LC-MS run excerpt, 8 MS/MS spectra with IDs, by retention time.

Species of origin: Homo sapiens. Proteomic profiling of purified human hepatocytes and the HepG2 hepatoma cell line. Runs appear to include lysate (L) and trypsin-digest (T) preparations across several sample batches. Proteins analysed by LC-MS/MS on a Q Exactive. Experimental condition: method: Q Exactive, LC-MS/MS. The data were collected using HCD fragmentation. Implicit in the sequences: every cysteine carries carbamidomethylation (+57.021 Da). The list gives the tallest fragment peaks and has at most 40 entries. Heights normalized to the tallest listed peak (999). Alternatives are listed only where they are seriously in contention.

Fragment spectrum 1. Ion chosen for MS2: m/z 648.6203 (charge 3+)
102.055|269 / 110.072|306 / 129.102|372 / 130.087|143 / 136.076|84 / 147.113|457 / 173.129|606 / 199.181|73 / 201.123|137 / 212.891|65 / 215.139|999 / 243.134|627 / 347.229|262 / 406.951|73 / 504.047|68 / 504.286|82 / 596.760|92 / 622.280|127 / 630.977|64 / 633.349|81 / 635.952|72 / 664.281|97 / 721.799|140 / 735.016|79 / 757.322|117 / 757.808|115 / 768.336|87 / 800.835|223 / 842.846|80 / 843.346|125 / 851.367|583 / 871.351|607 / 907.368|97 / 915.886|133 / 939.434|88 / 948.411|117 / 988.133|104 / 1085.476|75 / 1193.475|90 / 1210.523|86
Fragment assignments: 147.11 [y1], 347.23 [y3], 622.28 [y5], 948.41 [y7], 1085.48 [y8], 664.28 [y10^2+], 721.80 [y11^2+], 757.32 [y12^2+], 800.84 [y13^2+], 851.37 [y14^2+], 915.89 [y15^2+], 243.13 [b2], 842.85 [b14^2+], 129.10 [y1-H2O], 130.09 [y1-NH3], 768.34 [y6-NH3], 907.37 [y15-NH3^2+], 215.14 [a2], 173.13 [int SL-CO], 201.12 [int SL], 102.06 [Imm-E], 110.07 [Imm-H], 136.08 [Imm-Y], 843.35 [b14^2+ M+1]
Likeliest peptide: LETSADNQHYYCDSLK [0.99]
Formula: C82H122N22O31S; Error: +1.2 ppm; Share of listed intensity explained: 77%; Protein's organism: Homo sapiens

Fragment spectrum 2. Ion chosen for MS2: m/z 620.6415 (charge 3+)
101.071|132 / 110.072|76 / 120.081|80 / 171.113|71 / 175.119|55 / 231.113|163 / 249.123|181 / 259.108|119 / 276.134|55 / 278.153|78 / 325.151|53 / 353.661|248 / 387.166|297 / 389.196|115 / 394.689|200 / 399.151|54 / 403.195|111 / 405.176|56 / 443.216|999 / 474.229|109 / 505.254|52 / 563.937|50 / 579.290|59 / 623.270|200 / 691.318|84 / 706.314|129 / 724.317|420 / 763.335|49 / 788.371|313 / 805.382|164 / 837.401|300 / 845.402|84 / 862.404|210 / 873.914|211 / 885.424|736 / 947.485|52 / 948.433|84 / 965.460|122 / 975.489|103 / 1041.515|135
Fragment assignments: 175.12 [y1], 505.25 [y4], 691.32 [y6], 788.37 [y7], 394.69 [y7^2+], 885.42 [y8], 443.22 [y8^2+], 1041.52 [y10], 845.40 [y16^2+], 563.94 [y16^3+], 873.91 [y17^2+], 171.11 [b2], 975.49 [b10], 399.15 [int PEGD], 110.07 [Imm-H]
Likeliest peptide: IGPEGDLHGVPPGECAVR [0.90]
Formula: C79H126N24O26S; Error: +1.7 ppm; Share of listed intensity explained: 47%; Protein's organism: Homo sapiens

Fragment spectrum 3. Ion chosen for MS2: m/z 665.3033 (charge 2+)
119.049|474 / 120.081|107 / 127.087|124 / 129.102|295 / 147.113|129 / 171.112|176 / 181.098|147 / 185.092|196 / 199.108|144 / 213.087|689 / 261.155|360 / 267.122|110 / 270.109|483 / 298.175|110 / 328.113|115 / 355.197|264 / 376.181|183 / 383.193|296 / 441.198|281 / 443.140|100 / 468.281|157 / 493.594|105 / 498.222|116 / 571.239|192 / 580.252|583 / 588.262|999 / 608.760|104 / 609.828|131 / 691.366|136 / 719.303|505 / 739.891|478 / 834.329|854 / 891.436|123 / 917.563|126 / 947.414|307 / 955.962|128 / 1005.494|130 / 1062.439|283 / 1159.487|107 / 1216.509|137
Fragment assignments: 147.11 [y1], 261.16 [y2], 376.18 [y3], 588.26 [y5], 719.30 [y6], 834.33 [y7], 947.41 [y8], 1062.44 [y9], 1159.49 [y10], 580.25 [y10^2+], 1216.51 [y11], 608.76 [y11^2+], 171.11 [b2], 383.19 [b4], 129.10 [y1-H2O], 571.24 [y5-NH3], 355.20 [a4], 185.09 [int PD-CO], 213.09 [int PD], 270.11 [int GPD], 328.11 [int PDD], 441.20 [int PDID]
Likeliest peptide: LGPDIDMPDDNK [0.99]
Formula: C55H88N14O22S; Error: +0.2 ppm; Share of listed intensity explained: 72%; Protein's organism: Homo sapiens

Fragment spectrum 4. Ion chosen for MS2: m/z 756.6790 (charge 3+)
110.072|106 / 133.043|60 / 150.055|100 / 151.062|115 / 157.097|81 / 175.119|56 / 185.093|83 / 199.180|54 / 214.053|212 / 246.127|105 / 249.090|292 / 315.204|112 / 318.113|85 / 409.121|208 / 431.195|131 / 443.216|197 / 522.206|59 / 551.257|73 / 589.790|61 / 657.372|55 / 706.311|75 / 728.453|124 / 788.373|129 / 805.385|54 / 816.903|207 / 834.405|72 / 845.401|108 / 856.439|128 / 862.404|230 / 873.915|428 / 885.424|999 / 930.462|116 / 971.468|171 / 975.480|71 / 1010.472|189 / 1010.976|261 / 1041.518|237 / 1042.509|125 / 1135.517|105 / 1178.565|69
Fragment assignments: 175.12 [y1], 788.37 [y7], 885.42 [y8], 443.22 [y8^2+], 1041.52 [y10], 1178.57 [y11], 589.79 [y11^2+], 845.40 [y16^2+], 873.92 [y17^2+], 930.46 [y18^2+], 1010.47 [y19^2+], 249.09 [b2], 409.12 [b3], 522.21 [b4], 185.09 [b2-CH4SO], 157.10 [int GV], 110.07 [Imm-H], 133.04 [Imm-C(cam)], 1010.98 [y19^2+ M+1]
Likeliest peptide: TM[Oxidation]CIGPEGDLHGVPPGECAVR [0.90]
Formula: C93H150N28O32S3; Error: +0.8 ppm; Share of listed intensity explained: 61%; Protein's organism: Homo sapiens

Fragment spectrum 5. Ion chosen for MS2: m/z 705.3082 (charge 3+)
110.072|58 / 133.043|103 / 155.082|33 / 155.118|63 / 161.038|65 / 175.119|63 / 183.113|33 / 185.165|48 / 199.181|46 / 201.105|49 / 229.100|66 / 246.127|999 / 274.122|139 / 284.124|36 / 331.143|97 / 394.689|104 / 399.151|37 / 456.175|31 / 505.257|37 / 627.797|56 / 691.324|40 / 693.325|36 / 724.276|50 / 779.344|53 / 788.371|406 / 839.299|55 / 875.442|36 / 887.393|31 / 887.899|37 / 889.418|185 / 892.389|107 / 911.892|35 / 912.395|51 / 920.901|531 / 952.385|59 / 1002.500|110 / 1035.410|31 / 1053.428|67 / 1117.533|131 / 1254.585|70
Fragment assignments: 175.12 [y1], 505.26 [y4], 691.32 [y6], 788.37 [y7], 394.69 [y7^2+], 889.42 [y8], 1002.50 [y9], 1117.53 [y10], 1254.59 [y11], 627.80 [y11^2+], 693.33 [y12^2+], 779.34 [y14^2+], 892.39 [y16^2+], 920.90 [y17^2+], 274.12 [b2], 331.14 [b3], 911.89 [y17-H2O^2+], 912.40 [y17-NH3^2+], 133.04 [a1], 246.13 [a2], 155.08 [int GP], 284.12 [int GPE], 399.15 [int PEGD], 110.07 [Imm-H]
Likeliest peptide: CIGPEGDMHDITPGECAVR [0.99]
Formula: C85H136N26O31S3; Error: +0.0 ppm; Share of listed intensity explained: 82%; Protein's organism: Homo sapiens

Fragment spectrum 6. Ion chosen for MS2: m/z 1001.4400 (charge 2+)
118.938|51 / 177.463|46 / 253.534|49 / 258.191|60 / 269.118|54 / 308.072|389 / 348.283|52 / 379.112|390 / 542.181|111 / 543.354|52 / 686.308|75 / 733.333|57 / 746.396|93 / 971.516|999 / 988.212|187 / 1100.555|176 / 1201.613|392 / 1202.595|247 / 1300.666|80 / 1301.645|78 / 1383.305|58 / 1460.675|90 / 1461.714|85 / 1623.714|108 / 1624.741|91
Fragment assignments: 746.40 [y8], 971.52 [y11], 1100.56 [y12], 1201.61 [y13], 1300.67 [y14], 308.07 [b2], 379.11 [b3], 542.18 [b4]
Likeliest peptide: M[Oxidation]CAYCVTEPGAGSDVAGIK [0.90]
Formula: C82H132N22O30S3; Error: +0.6 ppm; Share of listed intensity explained: 65%; Protein's organism: Homo sapiens

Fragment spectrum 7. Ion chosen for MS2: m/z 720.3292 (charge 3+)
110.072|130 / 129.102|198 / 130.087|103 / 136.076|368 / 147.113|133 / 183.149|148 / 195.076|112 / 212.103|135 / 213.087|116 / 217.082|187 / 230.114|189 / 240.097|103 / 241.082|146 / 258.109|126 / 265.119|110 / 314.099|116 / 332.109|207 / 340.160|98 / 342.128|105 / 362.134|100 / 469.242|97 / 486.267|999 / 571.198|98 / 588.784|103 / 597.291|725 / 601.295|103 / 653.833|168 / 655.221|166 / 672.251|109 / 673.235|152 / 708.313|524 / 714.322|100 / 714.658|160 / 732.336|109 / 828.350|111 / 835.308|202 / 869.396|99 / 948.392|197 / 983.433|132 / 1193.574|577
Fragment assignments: 147.11 [y1], 486.27 [y4], 601.30 [y5], 732.34 [y6], 869.40 [y7], 983.43 [y8], 1193.57 [y10], 597.29 [y10^2+], 653.83 [y11^2+], 258.11 [b2], 714.32 [b12^2+], 129.10 [y1-H2O], 130.09 [y1-NH3], 469.24 [y4-NH3], 240.10 [b2-H2O], 241.08 [b2-NH3], 342.13 [b3-NH3], 571.20 [b5-H2O], 672.25 [b6-H2O], 673.24 [b6-NH3], 835.31 [b7-H2O], 948.39 [b8-H2O], 828.35 [b14-H2O^2+], 230.11 [a2], 714.66 [prec-NH3^3+], 212.10 [int PN], 213.09 [int DP], 217.08 [int TD], 265.12 [int TY], 314.10 [int TDD-H2O], 332.11 [int TDD], 340.16 [int PNQ], 708.31 [int PLNHMD], 110.07 [Imm-H], 136.08 [Imm-Y]
Likeliest peptide: QETDDTYIPLNHMDPNQK [0.99]
Formula: C91H139N25O34S; Error: +1.0 ppm; Share of listed intensity explained: 92%; Protein's organism: Homo sapiens

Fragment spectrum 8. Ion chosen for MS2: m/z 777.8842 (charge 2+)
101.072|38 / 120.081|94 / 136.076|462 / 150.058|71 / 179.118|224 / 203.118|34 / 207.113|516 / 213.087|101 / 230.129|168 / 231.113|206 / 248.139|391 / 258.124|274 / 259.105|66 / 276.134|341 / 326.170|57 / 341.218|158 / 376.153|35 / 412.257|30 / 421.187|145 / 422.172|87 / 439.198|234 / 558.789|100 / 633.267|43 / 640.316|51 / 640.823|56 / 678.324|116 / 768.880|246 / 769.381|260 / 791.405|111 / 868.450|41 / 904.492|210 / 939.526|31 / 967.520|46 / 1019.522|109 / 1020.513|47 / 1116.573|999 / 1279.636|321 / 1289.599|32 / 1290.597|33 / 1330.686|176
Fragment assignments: 150.06 [y1], 678.32 [y6], 791.41 [y7], 904.49 [y8], 1019.52 [y9], 1116.57 [y10], 558.79 [y10^2+], 1279.64 [y11], 640.32 [y11^2+], 276.13 [b2], 439.20 [b3], 258.12 [b2-H2O], 259.11 [b2-NH3], 421.19 [b3-H2O], 422.17 [b3-NH3], 633.27 [b5-H2O], 101.07 [a1], 248.14 [a2], 768.88 [prec-H2O^2+], 213.09 [int PD], 326.17 [int PDL], 376.15 [int YPD], 120.08 [Imm-F], 136.08 [Imm-Y], 640.82 [y11^2+ M+1], 769.38 [prec-H2O^2+ M+1]
Likeliest peptide: QFYPDLIREGSVM [0.99]
Formula: C70H107N17O21S; Error: -0.6 ppm; Share of listed intensity explained: 74%; Protein's organism: Homo sapiens